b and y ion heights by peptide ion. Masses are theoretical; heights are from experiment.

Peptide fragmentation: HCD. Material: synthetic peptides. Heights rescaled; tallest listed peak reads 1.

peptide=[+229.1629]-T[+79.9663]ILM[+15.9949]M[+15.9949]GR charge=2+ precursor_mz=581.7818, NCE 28
175.119  0.410 "y1"; 232.140  0.220 "y2"; 379.176  0.200 "y3"; 411.184  1.000 "b1"; 526.211  0.300 "y4"; 637.352  0.470 "b3"; 639.295  0.280 "y5"; 752.379  0.460 "y6"; 784.388  0.200 "b4"; 931.423  0.050 "b5";
988.445  0.040 "b6"

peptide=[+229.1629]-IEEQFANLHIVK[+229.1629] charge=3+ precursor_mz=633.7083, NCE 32
343.254  0.040 "b1"; 363.247  0.400 "y4++"; 376.276  0.280 "y1"; 419.789  0.080 "y5++"; 472.297  0.040 "b2"; 475.344  1.000 "y2"; 476.811  0.050 "y6++"; 512.329  0.030 "y7++"; 585.863  0.020 "y8++"; 588.428  0.830 "y3";
601.339  0.080 "b3"; 649.893  0.010 "y9++"; 656.348  0.550 "b9++"; 712.890  0.220 "b10++"; 714.414  0.020 "y10++"; 725.487  0.430 "y4"; 729.398  0.320 "b4"; 762.425  0.070 "b11++"; 778.935  0.040 "y11++"; 838.571  0.050 "y5";
876.466  0.160 "b5"; 947.504  0.210 "b6"; 952.614  0.040 "y6"; 1023.651  0.020 "y7"; 1061.547  0.480 "b7"; 1174.631  0.460 "b8"

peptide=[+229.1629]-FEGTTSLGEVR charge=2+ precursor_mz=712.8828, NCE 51
175.119  1.000 "y1"; 274.187  0.670 "y2"; 377.239  0.320 "b1"; 460.251  0.060 "y4"; 506.281  0.330 "b2"; 563.303  0.290 "b3"; 573.336  0.040 "y5"; 660.367  0.040 "y6"; 664.350  0.250 "b4"; 761.415  0.020 "y7";
765.398  0.130 "b5"; 852.430  0.140 "b6"; 919.484  0.040 "y9"

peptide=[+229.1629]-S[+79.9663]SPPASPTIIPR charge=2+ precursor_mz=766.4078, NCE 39
175.119  0.610 "y1"; 272.172  1.000 "y2"; 348.724  0.040 "y6++"; 385.256  0.260 "y3"; 397.169  0.470 "b1"; 476.285  0.060 "y9++"; 484.201  0.120 "b2"; 498.340  0.170 "y4"; 524.811  0.240 "y10++"; 581.253  0.070 "b3";
599.388  0.050 "y5"; 696.440  0.390 "y6"; 749.343  0.120 "b5"; 783.472  0.210 "y7"; 836.375  0.100 "b6"; 854.509  0.120 "y8"; 951.562  0.500 "y9"; 1048.615  0.990 "y10"; 1135.647  0.340 "y11"

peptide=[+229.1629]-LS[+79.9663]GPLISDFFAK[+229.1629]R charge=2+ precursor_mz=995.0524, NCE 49
175.119  1.000 "y1"; 343.254  0.810 "b1"; 532.377  0.110 "y2"; 603.414  0.110 "y3"; 897.551  0.530 "y5"; 1012.578  0.120 "y6"

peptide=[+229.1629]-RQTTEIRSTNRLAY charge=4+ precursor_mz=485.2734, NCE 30
182.081  0.220 "y1"; 193.639  0.100 "b1++"; 253.118  0.060 "y2"; 257.669  0.050 "b2++"; 308.192  0.020 "b3++"; 358.716  0.040 "b4++"; 372.223  0.120 "b7+++"; 386.271  0.040 "b1"; 401.233  0.100 "b8+++"; 423.238  0.940 "b5++";
472.930  0.040 "b10+++"; 479.780  0.060 "b6++"; 490.767  0.020 "y8++"; 522.303  0.030 "y4"; 524.964  0.030 "b11+++"; 547.309  1.000 "y9++"; 611.831  0.150 "y10++"; 636.346  0.040 "y5"; 662.354  0.130 "y11++"; 712.878  0.070 "y12++";
737.394  0.020 "y6"; 776.908  0.030 "y13++"; 824.426  0.050 "y7"

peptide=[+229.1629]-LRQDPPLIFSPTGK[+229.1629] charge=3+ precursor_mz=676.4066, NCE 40
250.181  0.040 "b2++"; 314.211  0.030 "b3++"; 316.202  0.080 "y4++"; 343.254  0.030 "b1"; 371.724  1.000 "b4++"; 376.276  0.070 "y1"; 420.250  0.100 "b5++"; 433.297  0.200 "y2"; 468.777  0.150 "b6++"; 499.355  0.040 "b2";
525.319  0.180 "b7++"; 534.345  0.200 "y3"; 581.861  0.080 "b8++"; 627.414  0.020 "b3"; 631.398  0.390 "y4"; 643.390  0.020 "y10++"; 655.395  0.040 "b9++"; 718.430  0.190 "y5"; 742.441  0.540 "b4"; 839.494  0.010 "b5";
865.498  0.130 "y6"; 978.582  0.030 "y7"; 1049.630  0.070 "b7"; 1091.666  0.010 "y8"; 1162.715  0.020 "b8"; 1188.719  0.010 "y9"; 1285.772  0.030 "y10"

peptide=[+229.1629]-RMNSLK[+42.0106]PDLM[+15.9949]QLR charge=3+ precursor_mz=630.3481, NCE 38
175.119  0.340 "y1"; 193.639  0.060 "b1++"; 259.160  0.020 "b2++"; 288.203  0.060 "y2"; 316.181  0.070 "b3++"; 359.697  0.220 "b4++"; 386.271  0.050 "b1"; 416.239  0.180 "b5++"; 444.734  0.090 "y7++"; 501.292  1.000 "b6++";
517.312  0.010 "b2"; 529.787  0.020 "y8++"; 549.818  0.040 "b7++"; 563.297  0.020 "y4"; 586.329  0.070 "y9++"; 607.332  0.820 "b8++"; 663.874  0.170 "b9++"; 676.381  0.110 "y5"; 718.387  0.060 "b4"; 737.391  0.040 "b10++";
791.408  0.050 "y6"; 801.421  0.020 "b11++"; 831.471  0.330 "b5"; 888.461  0.160 "y7"; 1001.576  0.130 "b6"; 1058.566  0.020 "y8"; 1213.656  0.020 "b8"

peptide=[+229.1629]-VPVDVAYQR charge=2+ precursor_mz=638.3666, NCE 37
175.119  0.180 "y1"; 303.178  0.030 "y2"; 329.239  0.400 "b1"; 426.291  0.010 "b2"; 466.241  0.020 "y3"; 525.360  0.020 "b3"; 537.278  0.040 "y4"; 636.346  0.460 "y5"; 640.387  0.260 "b4"; 739.455  0.090 "b5";
751.373  0.100 "y6"; 810.492  0.150 "b6"; 850.442  0.050 "y7"; 947.495  1.000 "y8"; 973.556  0.040 "b7"

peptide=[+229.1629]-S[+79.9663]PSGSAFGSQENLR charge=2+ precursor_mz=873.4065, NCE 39
175.119  1.000 "y1"; 288.203  0.270 "y2"; 397.169  0.790 "b1"; 402.246  0.620 "y3"; 531.289  0.090 "y4"; 659.347  0.120 "y5"; 746.379  0.120 "y6"; 796.344  0.070 "b6"; 803.401  0.350 "y7"; 950.469  0.280 "y8";
1021.506  0.170 "y9"; 1108.538  0.140 "y10"; 1165.560  0.210 "y11"; 1252.592  0.260 "y12"; 1349.644  0.810 "y13"

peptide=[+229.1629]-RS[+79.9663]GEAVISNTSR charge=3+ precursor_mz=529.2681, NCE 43
175.119  0.640 "y1"; 193.639  0.300 "b1++"; 262.151  0.130 "y2"; 277.138  0.210 "b2++"; 305.649  0.070 "b3++"; 363.199  0.130 "y3"; 370.171  0.940 "b4++"; 386.271  0.070 "b1"; 405.689  0.470 "b5++"; 455.223  0.230 "b6++";
477.242  0.240 "y4"; 511.765  0.050 "b7++"; 564.274  1.000 "y5"; 612.303  0.020 "b9++"; 677.358  0.610 "y6"; 739.334  0.020 "b4"; 776.426  0.200 "y7"; 847.463  0.180 "y8"; 909.439  0.020 "b6"; 976.506  0.020 "y9";
1033.527  0.060 "y10"

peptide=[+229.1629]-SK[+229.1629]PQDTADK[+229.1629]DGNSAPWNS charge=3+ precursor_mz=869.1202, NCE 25
220.093  0.040 "y2"; 337.734  0.030 "b2++"; 406.172  0.010 "y3"; 450.289  0.010 "b4++"; 503.225  0.510 "y4"; 507.803  0.300 "b5++"; 558.327  0.020 "b6++"; 574.262  0.030 "y5"; 593.845  0.030 "b7++"; 651.359  0.210 "b8++";
661.294  0.010 "y6"; 674.460  0.030 "b2"; 829.988  0.050 "b9++"; 832.358  0.050 "y8"; 887.501  0.310 "b10++"; 916.012  0.020 "b11++"; 966.450  0.020 "y16++"; 973.033  0.070 "b12++"; 1016.549  0.120 "b13++"; 1052.068  1.000 "b14++";
1193.634  0.100 "b16++"; 1301.710  0.020 "b8"; 1304.643  0.050 "y10"; 1591.755  0.050 "y13"